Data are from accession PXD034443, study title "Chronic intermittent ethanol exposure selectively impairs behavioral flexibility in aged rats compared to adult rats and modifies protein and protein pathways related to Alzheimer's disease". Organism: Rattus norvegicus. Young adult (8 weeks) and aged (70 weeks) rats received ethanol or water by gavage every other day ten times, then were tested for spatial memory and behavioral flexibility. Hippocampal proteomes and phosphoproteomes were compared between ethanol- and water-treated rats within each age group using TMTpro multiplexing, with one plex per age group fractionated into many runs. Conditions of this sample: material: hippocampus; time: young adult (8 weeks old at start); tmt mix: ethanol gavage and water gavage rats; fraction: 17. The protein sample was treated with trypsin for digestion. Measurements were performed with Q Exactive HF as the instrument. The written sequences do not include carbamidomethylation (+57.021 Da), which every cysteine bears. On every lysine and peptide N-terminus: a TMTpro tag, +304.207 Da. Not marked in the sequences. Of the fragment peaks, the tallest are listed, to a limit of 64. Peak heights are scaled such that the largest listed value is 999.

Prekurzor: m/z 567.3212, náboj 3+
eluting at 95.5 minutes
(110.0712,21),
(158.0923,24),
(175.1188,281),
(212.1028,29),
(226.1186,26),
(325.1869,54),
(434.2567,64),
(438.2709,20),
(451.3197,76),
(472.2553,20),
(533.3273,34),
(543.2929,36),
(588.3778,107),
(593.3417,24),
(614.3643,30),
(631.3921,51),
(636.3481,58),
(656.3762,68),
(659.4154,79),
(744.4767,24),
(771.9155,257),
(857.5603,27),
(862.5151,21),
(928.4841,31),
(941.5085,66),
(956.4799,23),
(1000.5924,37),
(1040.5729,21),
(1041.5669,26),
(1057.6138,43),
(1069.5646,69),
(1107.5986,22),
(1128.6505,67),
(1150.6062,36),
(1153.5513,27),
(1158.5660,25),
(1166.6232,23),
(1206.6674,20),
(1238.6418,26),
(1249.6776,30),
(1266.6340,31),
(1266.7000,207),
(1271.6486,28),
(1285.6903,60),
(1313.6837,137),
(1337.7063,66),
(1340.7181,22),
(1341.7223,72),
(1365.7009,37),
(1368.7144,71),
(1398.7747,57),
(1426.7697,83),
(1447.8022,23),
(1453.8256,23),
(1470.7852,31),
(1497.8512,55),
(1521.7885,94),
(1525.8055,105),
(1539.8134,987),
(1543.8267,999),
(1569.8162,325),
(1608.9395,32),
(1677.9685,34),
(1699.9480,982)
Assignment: no confident match
Measured neutral mass: 1698.942 Da